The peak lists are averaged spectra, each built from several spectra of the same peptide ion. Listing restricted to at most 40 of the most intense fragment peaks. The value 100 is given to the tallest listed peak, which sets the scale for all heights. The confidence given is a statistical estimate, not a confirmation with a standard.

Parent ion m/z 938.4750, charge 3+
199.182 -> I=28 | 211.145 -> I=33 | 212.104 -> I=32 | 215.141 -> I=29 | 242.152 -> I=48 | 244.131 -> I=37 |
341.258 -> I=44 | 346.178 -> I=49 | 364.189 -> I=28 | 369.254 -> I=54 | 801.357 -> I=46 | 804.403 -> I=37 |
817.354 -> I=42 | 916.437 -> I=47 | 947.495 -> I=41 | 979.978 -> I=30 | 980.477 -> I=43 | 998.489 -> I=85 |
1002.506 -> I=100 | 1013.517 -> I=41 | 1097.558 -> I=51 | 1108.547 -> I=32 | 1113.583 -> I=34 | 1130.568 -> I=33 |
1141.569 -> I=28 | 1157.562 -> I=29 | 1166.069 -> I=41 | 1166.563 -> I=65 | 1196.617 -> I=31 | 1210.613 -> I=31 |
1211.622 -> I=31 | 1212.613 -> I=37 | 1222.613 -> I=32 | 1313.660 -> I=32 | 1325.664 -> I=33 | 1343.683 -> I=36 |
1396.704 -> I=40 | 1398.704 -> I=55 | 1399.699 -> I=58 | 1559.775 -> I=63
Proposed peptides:
#1 LAALLDSGIN[Deamidated]DAVYAEVVGHGEVWSAR: 0.90
Modified residues: deamidation on N10
Chemical formula: C125H193N33O41
Monoisotopic mass: 2812.4032 Da
Share of listed intensity explained: 38%
Species: Escherichia coli
Order not fixed by the main ion series: L1-L4, D6-I9, N10-V13, G19-H20, G21-R27
Peaks accounted for:
804.403 → y7
998.489 → y9 +GH
1097.558 → y10 +V
1196.617 → y11 +V
1325.664 → y12 +E
1396.704 → y13 +A
1559.775 → y14 +Y
980.477 → y18++
1166.563 → y22++
369.254 → b4
1157.562 → y22-H2O++
1399.699 → b14-H2O
341.258 → a4

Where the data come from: Source organism: Escherichia coli. Fragmentation mode: HCD.